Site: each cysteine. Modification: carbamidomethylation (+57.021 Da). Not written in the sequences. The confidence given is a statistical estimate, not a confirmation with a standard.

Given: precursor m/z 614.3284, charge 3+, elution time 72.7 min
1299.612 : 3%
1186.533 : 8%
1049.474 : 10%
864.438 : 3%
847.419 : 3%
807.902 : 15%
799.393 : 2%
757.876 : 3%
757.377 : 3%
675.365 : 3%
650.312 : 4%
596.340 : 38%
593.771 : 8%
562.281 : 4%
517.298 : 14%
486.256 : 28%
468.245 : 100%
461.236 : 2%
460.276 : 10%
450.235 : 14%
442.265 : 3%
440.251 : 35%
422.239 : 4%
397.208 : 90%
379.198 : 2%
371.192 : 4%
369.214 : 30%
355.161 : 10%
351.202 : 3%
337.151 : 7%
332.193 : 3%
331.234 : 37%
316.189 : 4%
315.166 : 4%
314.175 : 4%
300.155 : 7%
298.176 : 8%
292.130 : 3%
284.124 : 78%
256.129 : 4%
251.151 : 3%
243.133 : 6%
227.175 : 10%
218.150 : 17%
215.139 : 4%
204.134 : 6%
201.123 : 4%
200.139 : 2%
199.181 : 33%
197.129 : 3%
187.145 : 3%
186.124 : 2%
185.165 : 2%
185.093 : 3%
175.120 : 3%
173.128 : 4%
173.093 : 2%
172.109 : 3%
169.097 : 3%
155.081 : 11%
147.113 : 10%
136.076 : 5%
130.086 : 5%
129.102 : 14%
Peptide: LLTTILHSDGDLTEQGK [confident, 99%]
Modifications: none; Calculated mass: 1839.9578 Da; Mass error: +3.0 ppm; Intensity explained: 21%; Bond coverage: 13 of 16; Organism: Homo sapiens; Stretches of unproven order: T4-I5, S8-D9, G10-D11
What each peak is: 147.113: y1 +K | 204.134: y2 +G | 332.193: y3 +Q | 461.236: y4 +E | 562.281: y5 +T | 675.365: y6 +L | 847.419: y8 +GD | 1049.474: y10 +SD | 1186.533: y11 +H | 593.771: y11^2 | 1299.612: y12 +L | 650.312: y12^2 | 757.377: y14^2 +TI | 807.902: y15^2 +T | 864.438: y16^2 +L | 227.175: b2 +LL | 129.102: y1-H2O | 130.086: y1-NH3 | 186.124: y2-H2O | 315.166: y3-NH3 | 799.393: y15-NH3^2 | 199.181: a2 | 757.876: y14^2 13C

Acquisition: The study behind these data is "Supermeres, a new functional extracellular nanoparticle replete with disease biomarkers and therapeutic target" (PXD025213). Sample source (organism): Homo sapiens. Ultracentrifugation and iodixanol gradient isolation, RIPA lysis, SDS-PAGE gel run-in, in-gel trypsin digestion, C18 nanoLC 180 min gradient, Q Exactive Plus data-dependent MS/MS. Proteins were digested with trypsin. Mass spectrometer: Q Exactive Plus. Fragmentation method: HCD.